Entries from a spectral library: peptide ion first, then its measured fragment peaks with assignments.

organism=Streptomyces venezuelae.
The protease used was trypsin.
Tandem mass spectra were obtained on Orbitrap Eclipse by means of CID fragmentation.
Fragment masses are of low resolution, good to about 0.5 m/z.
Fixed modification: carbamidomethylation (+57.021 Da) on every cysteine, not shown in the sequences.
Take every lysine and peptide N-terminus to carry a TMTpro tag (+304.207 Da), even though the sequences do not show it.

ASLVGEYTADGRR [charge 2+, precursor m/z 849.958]
388.3 4 y(3)
451.4 2
576.4 1
585.4 5
675.5 2
746.4 1
763.0 4 b(12)++
772.0 3
780.3 3
797.5 2
815.0 2
817.8 2
819.0 2
820.2 5
823.2 1
827.7 2
832.2 12
833.0 2
841.0 100 prec-H2O++
841.9 3
861.6 2 b(6)
1024.7 1
1125.8 1
1248.7 1
1295.7 2
1311.8 13 b(10)
1506.9 3 b(12)-H2O
1524.9 5 b(12)
1525.9 1 b(12) isotope
1526.8 1
1537.9 2
1539.0 2
1543.8 2
Reliability: 99%

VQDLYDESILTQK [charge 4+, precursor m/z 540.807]
266.6 4
281.4 4
290.2 7 y(2)++
324.3 7
340.7 15 y(3)++
366.8 6
380.7 44 b(4)++
397.4 4 y(4)++
404.3 6 b(1)
439.4 6
451.4 24 y(1)
453.5 8
458.3 12
461.6 7
462.3 31 b(5)++
467.7 13
497.4 5 y(6)++
528.1 12
532.0 18
562.0 9 y(7)++
564.6 6
570.8 4
579.4 13 y(2)
584.5 4 b(7)++
610.4 15 y(8)-H2O++
611.0 5
619.5 46 a(3) or y(8)++
627.8 4
647.4 36 b(3)
648.4 6 b(3) isotope
675.4 11 b(9)-H2O++
680.4 5 y(3)
692.0 22 y(9)-H2O++
701.0 100 y(9)++
741.1 13 b(10)++
757.8 4
760.5 19 b(4)
761.5 5 b(4) isotope
791.6 8 b(11)++
815.1 7 y(11)++
Reliability: 99%